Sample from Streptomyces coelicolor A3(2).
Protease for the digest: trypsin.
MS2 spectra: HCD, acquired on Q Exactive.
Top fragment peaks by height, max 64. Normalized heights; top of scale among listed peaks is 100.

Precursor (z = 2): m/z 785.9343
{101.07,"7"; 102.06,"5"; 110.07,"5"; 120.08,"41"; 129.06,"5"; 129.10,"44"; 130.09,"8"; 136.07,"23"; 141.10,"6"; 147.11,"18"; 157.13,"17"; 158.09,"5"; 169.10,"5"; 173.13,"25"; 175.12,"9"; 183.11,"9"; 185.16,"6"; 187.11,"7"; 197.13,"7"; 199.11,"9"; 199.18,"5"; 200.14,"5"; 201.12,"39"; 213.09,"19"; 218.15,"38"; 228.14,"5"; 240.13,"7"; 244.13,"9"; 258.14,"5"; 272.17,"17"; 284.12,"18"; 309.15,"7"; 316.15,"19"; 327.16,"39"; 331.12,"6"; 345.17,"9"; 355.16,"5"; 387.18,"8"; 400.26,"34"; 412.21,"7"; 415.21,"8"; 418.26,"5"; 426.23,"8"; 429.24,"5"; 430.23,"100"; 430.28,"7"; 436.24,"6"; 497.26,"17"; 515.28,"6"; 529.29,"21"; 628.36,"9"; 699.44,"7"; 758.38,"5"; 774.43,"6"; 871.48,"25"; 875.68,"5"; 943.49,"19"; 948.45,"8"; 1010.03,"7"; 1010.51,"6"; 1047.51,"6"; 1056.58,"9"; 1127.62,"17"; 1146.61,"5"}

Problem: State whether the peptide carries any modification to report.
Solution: No, nothing to report.

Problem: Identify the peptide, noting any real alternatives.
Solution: SGVTVAISDIVVPDAK
Posterior probability: 99%

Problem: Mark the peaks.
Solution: 147.11 (y1+), 218.15 (y2+), 430.23 (y4+), 529.29 (y5+), 1056.58 (y10+), 1127.62 (y11+), 244.13 (b3+), 345.17 (b4+), 515.28 (b6+), 628.36 (b7+), 943.49 (b10+), 129.10 (y1-H2O+), 130.09 (y1-NH3+), 200.14 (y2-H2O+), 201.12 (y2-NH3+), 316.15 (y3-NH3+), 412.21 (y4-H2O+), 327.16 (b4-H2O+), 426.23 (b5-H2O+), 497.26 (b6-H2O+), 197.13 (VP internal), 213.09 (PD internal), 240.13 (GVT-H2O internal), 258.14 (GVT internal), 284.12 (PDA internal), 387.18 (AISD internal), 415.21 (SDIV internal)

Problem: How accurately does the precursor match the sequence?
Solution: The m/z should be 785.9380 in theory, so the error is -4.7 ppm.

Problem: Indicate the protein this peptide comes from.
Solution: DNA-directed RNA polymerase subunit beta' (rpoC, Q8CJT1), residues 722 to 737.

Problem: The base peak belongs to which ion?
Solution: You are looking at y4+ at m/z 430.23, which corresponds to the last 4 residues (PDAK), charge 1+.

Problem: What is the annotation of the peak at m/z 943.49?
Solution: m/z 943.49 is b10+: the first 10 residues (SGVTVAISDI), charge 1+.